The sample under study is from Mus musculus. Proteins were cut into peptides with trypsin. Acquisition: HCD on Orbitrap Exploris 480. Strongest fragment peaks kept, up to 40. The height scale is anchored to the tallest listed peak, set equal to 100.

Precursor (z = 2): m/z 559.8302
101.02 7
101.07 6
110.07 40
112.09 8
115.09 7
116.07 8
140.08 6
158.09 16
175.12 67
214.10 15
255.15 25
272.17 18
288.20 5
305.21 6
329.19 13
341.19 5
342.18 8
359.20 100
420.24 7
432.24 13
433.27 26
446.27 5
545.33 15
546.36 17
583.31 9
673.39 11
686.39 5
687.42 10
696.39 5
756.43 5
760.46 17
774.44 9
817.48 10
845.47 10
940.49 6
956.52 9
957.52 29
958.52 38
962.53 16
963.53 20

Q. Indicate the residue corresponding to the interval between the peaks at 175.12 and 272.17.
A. The gap is 97.05, which matches proline (P), residue mass 97.05.

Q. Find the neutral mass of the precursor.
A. Take the m/z, subtract 1.00728, multiply what remains by 2, and you get 1117.646 Da.

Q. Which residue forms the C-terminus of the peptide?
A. It is arginine (R).

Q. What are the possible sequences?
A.
1. (+304.21)-QIVDSPR - 99%

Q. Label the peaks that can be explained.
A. 101.07 = Q immonium | 112.09 = R-NH3 immonium | 158.09 = y1-NH3 | 175.12 = y1 | 255.15 = y2-NH3 | 272.17 = y2 | 305.21 = intact tag | 341.19 = y3-H2O | 342.18 = y3-NH3 | 359.20 = y3 | 433.27 = b1 | 546.36 = b2 | 686.39 = y6 | 760.46 = b4